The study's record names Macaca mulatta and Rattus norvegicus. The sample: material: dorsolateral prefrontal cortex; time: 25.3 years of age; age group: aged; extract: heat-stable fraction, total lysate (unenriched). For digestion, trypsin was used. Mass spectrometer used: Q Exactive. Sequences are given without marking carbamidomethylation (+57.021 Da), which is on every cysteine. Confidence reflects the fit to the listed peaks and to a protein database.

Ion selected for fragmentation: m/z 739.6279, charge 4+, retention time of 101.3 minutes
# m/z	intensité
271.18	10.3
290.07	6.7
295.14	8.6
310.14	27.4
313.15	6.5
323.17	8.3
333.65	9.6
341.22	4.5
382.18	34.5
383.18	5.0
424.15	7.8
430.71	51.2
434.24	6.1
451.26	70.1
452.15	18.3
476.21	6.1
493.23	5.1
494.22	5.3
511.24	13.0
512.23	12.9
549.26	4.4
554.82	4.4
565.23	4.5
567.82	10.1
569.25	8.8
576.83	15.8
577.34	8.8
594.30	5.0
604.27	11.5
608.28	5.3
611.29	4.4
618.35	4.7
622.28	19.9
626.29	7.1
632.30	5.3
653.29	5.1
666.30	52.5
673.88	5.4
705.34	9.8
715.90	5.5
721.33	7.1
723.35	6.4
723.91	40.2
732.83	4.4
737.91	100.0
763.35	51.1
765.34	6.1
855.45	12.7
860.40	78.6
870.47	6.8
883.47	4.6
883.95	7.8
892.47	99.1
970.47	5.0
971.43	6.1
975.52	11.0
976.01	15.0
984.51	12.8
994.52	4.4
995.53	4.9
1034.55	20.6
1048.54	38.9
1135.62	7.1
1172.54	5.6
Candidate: RRATLGPTPTTPPQPPDPSQPPPGPMQH
ID confidence: 0.90
Calculated mass: 2954.4821 Da
Precursor mass error: +0.1 ppm
Matched intensity: 69%
Bond coverage: 10 of 27
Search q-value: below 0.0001
Neutral mass: 2954.482 Da
Assigned peaks:
295.14	int. PSQ-H2O
310.14	int. PPD
313.15	int. PSQ
323.17	int. PPQ
333.65	y6++
382.18	y7++
383.18	int. PGPM
430.71	y8++
494.22	int. PPDPS
512.23	y4
567.82	b11-H2O++
569.25	y5
576.83	b11++
608.28	int. PPGPMQ
622.28	int. PPDPSQ
632.30	int. PPQPPD
666.30	y6
673.88	b13++
732.83	y14-NH3++
737.91	b14++
763.35	y7
860.40	y8
883.47	b17-H2O++
883.95	b17-NH3++
892.47	b17++
971.43	y9-NH3
975.52	b19-H2O++
976.01	b19-H2O++ isotope
984.51	b19++
1048.54	b20++
1135.62	b11-NH3
1172.54	y11